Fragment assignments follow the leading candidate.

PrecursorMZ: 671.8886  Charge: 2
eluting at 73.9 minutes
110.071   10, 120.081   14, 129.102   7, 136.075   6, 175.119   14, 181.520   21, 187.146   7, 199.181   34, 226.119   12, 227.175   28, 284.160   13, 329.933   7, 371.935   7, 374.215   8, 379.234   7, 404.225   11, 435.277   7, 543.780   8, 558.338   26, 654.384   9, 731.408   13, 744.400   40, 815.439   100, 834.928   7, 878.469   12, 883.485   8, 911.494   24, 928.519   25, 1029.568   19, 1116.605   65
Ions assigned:
* 175.12 = y1+ +R
* 374.22 = y3+ +AQ
* 558.34 = y5+ +AL
* 744.40 = y7+ +AD
* 815.44 = y8+ +A
* 928.52 = y9+ +I
* 1029.57 = y10+ +T
* 1116.61 = y11+ +S
* 227.18 = b2+ +LL
* 911.49 = y9-NH3+
* 199.18 = a2+
Sequences that fit:
- LLSTIAADALAQR, probability 99%
Calculated mass: 1341.7616 Da
Mass error: +0.8 ppm
Backbone bonds with an ion: 8 of 12
From protein: Uncharacterized protein (TGME49_275990, S8GTN7)
Location: 1056-1068
Species: Toxoplasma gondii
Measured neutral mass: 1341.763 Da
Order taken from the database: A7-D8, A9-L10, A11-Q12

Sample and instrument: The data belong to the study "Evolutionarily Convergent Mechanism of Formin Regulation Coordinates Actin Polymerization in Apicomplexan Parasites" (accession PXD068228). The sample was prepared from Toxoplasma gondii ME49. Recorded for this sample: strain: ME49; extract: in-gel tryptic digest. Digestion: trypsin. Note that the instrument was Orbitrap Eclipse.